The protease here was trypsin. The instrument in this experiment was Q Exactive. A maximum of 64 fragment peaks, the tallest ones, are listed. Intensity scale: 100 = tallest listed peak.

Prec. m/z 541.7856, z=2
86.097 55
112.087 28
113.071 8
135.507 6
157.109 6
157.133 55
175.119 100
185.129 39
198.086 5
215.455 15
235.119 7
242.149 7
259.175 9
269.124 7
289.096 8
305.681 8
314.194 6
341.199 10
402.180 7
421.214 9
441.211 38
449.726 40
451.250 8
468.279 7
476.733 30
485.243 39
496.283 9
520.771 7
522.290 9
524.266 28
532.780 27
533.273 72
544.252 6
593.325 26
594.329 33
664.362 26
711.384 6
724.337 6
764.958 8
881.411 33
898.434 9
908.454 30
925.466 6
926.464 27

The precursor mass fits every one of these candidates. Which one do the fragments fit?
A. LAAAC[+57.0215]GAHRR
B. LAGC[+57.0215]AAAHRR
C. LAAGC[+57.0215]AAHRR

The answer is LAGC[+57.0215]AAAHRR, option B.

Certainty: 99%
Peak annotations: {"y1": 175.119, "prec-NH3^2": 533.273, "a2": 157.133, "immonium L/I": 86.097, "y8^2": 449.726, "y9^2": 485.243, "b2": 185.129, "y8-NH3^2": 441.211, "y8-NH3": 881.411, "y9-NH3^2": 476.733, "b9": 908.454, "immonium R-NH3": 112.087, "prec-H2O^2": 532.780, "y6-NH3": 664.362, "y5-NH3": 593.325, "y6^2": 341.199, "y8": 898.434, "y4-NH3": 522.290, "y7^2": 421.214, "y3-NH3": 451.250, "int(AGC[+57.0215])": 289.096, "y5^2": 305.681, "y3": 468.279, "b4": 402.180, "b3": 242.149, "y1-H2O": 157.109, "b6": 544.252, "y2-NH3": 314.194}